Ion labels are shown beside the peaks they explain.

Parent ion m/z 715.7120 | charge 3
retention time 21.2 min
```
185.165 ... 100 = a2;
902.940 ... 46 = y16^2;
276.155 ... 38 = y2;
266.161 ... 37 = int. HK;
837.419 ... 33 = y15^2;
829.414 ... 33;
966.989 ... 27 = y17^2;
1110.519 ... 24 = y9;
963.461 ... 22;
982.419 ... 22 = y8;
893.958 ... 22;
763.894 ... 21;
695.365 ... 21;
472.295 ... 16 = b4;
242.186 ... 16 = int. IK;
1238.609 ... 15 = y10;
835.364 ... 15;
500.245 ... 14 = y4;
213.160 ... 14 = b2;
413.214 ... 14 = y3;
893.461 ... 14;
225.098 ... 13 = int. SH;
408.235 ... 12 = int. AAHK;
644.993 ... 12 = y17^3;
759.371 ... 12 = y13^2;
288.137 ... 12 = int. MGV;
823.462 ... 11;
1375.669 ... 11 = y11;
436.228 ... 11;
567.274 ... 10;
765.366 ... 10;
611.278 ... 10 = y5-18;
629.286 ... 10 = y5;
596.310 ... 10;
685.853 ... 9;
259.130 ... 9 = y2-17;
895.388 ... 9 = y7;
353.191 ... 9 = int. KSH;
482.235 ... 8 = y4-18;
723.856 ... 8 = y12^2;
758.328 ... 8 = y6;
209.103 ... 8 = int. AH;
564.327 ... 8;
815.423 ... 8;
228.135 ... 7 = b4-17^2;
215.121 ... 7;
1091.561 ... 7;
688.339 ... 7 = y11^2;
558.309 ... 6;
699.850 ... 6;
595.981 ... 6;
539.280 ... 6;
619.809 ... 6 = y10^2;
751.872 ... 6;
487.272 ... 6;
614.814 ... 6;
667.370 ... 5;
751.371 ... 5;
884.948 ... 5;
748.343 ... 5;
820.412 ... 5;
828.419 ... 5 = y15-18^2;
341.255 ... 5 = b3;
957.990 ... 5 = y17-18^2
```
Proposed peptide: VIKMGVAAHKKSHEESHKE
Match confidence: firm, 99%
Close rivals: n/a
Bonds covered: 15 of 18 | Protein match: Protein S100-A8 (S100A8, P05109) | Taxon: Homo sapiens | Observed mass: 2144.114 Da

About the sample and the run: The sample derives from Homo sapiens. The sample: material: urine; method: CE-MS/MS, Orbitrap Velos, positive mode, HCD. These are peptides measured without any protease digest.